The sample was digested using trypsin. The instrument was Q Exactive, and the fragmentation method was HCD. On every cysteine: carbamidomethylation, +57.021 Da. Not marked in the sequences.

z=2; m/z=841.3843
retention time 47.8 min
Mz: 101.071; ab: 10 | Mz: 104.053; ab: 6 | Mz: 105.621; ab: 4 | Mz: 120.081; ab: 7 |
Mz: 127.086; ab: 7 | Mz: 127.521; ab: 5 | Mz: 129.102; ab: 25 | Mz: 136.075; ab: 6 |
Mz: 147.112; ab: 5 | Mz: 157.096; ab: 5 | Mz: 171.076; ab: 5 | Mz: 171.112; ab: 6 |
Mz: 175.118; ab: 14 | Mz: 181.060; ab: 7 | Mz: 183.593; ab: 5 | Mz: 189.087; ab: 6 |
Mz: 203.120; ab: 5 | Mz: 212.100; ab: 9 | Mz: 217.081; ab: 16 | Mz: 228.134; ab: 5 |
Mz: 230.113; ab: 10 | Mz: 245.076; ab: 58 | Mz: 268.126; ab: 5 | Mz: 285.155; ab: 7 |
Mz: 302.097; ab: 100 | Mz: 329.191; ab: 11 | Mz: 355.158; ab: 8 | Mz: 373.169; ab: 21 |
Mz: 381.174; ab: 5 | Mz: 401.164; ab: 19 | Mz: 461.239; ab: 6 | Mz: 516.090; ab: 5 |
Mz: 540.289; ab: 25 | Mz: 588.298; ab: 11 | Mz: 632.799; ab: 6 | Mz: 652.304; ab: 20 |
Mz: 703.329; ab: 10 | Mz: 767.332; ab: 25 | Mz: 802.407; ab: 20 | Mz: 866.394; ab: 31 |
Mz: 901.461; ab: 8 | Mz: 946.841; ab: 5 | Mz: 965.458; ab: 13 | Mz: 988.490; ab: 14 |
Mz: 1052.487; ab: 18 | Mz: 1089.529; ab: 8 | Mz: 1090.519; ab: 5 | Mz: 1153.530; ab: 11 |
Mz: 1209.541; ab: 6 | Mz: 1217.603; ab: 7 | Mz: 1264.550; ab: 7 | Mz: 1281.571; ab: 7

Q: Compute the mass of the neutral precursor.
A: The neutral mass is 1680.754 Da, from (m/z − 1.00728) × 2.

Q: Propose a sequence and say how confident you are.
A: DEGVQTSVVDTM[Oxidation]QTR, probability 99%

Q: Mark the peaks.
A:
175.12  y1 +R
652.30  y5
767.33  y6 +D
866.39  y7 +V
965.46  y8 +V
1052.49  y9 +S
1153.53  y10 +T
245.08  b2 +DE
302.10  b3 +G
401.16  b4 +V
703.33  y6-CH4SO
1217.60  y11-CH4SO
632.80  y11-NH3++
217.08  a2
373.17  a4
129.10  GV-CO internal
157.10  GV internal
171.08  TS-H2O internal
189.09  TS internal
212.10  QT-H2O internal
228.13  VQ internal
230.11  QT internal
285.16  GVQ internal
101.07  Imm-Q
104.05  Imm-M

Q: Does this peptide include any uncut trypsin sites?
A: No.